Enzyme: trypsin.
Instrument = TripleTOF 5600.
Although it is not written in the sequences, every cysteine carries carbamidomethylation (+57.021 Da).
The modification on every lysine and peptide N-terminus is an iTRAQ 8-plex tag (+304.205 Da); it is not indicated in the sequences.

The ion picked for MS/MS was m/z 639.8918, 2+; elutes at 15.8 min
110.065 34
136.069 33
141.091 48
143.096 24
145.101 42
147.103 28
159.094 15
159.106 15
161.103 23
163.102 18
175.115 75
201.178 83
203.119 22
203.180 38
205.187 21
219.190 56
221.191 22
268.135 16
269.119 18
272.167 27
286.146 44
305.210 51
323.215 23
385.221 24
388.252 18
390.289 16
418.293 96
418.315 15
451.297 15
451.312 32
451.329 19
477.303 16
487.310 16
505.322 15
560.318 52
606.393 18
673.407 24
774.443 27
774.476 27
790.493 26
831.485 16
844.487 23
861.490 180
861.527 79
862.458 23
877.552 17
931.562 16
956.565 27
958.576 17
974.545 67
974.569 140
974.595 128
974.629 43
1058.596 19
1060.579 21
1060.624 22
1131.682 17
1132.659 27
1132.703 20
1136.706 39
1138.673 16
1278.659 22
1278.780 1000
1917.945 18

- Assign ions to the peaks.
  - y1, 175.115
- y5, 560.318
- y6, 673.407
- y7, 774.443
- y8, 861.490
- b1, 418.293
- b2, 505.322
- b5, 790.493
- y2-NH3, 286.146
- y3-NH3, 385.221
- b2-H2O, 487.310
- b7-H2O, 958.576
- tag ion, 305.210

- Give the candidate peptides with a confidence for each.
  ISTIASVQR, firm, 99%

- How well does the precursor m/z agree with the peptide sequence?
  The calculated m/z equals 639.8878; accordingly, the error equals +6.3 ppm.

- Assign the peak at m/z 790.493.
  At m/z 790.493 the ion is b5, which denotes the first 5 residues (ISTIA), charge 1+.